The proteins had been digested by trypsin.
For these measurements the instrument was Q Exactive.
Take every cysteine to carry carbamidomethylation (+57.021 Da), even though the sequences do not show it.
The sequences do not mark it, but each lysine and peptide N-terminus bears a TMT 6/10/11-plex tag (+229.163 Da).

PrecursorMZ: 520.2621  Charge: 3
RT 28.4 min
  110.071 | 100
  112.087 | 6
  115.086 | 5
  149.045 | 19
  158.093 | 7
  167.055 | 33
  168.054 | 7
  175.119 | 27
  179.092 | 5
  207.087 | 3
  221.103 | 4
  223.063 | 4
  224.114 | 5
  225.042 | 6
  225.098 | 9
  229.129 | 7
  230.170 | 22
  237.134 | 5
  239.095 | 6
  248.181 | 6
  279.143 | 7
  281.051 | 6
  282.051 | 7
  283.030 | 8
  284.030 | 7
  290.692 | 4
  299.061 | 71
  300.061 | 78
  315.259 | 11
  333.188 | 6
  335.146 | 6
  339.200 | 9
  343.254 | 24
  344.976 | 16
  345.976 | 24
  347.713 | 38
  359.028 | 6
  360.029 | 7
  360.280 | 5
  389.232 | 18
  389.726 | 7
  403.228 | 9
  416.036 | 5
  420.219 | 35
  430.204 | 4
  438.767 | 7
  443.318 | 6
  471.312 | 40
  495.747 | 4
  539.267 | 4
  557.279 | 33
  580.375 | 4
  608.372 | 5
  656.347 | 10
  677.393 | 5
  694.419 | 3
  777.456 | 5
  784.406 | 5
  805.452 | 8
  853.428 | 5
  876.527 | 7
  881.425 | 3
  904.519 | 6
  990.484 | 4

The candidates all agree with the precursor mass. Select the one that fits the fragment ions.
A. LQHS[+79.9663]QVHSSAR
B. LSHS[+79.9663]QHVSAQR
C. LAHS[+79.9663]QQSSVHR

A - LQHS[+79.9663]QVHSSAR. Looking at matched b and y ions, we get 10 for A, 2 for B and 2 for C.

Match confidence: near certain
Assignments:
mz,ion
110.071,imm. H
112.087,imm. R-NH3
158.093,y1-NH3
175.119,y1
207.087,internal-HS-H2O
225.098,internal-HS
229.129,y2-NH3
230.170,cleaved tag
237.134,internal-VH
279.143,y5^2
315.259,a1
333.188,y3
339.200,b4-H3PO4^2
343.254,b1
403.228,b5-H3PO4^2
420.219,y4
443.318,a2
471.312,b2
495.747,y9-H3PO4^2
539.267,y5-H2O
557.279,y5
580.375,a3
608.372,b3
656.347,y6
677.393,b4-H3PO4
784.406,y7
805.452,b5-H3PO4
853.428,y8-H3PO4
904.519,b6-H3PO4
990.484,y9-H3PO4